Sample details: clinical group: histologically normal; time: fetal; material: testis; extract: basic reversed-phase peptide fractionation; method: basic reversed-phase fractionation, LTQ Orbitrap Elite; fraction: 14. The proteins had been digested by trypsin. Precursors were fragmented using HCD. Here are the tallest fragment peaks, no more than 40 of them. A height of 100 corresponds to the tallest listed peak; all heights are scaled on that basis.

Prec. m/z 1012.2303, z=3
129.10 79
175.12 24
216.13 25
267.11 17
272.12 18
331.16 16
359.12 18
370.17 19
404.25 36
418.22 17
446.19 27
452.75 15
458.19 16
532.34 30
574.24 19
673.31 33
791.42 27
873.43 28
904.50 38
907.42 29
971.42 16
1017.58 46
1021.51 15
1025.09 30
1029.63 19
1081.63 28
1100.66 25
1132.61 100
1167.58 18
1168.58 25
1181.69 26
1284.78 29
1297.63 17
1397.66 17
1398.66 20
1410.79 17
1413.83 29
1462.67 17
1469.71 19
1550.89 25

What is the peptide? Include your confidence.
SKDDQVTVIGAGVTLHEALAAAELLKKEK
Probability correct: 99%

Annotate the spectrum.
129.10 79 y1-H2O
175.12 24 n/a
216.13 25 b2
267.11 17 n/a
272.12 18 int(AAE)
331.16 16 b3
359.12 18 int(DDQ)
370.17 19 n/a
404.25 36 y3
418.22 17 n/a
446.19 27 b4
452.75 15 n/a
458.19 16 int(DDQV)
532.34 30 y4
574.24 19 b5
673.31 33 b6
791.42 27 n/a
873.43 28 b8
904.50 38 n/a
907.42 29 n/a
971.42 16 n/a
1017.58 46 n/a
1021.51 15 n/a
1025.09 30 y20++
1029.63 19 y9
1081.63 28 y21++
1100.66 25 y10
1132.61 100 n/a
1167.58 18 n/a
1168.58 25 n/a
1181.69 26 y23++
1284.78 29 y12
1297.63 17 n/a
1397.66 17 n/a
1398.66 20 n/a
1410.79 17 n/a
1413.83 29 y13
1462.67 17 n/a
1469.71 19 n/a
1550.89 25 y14

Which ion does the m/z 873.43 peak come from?
m/z 873.43 corresponds to b8, i.e. the first 8 residues (SKDDQVTV), charge 1+.

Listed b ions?
b2, b3, b4, b5, b6 and b8.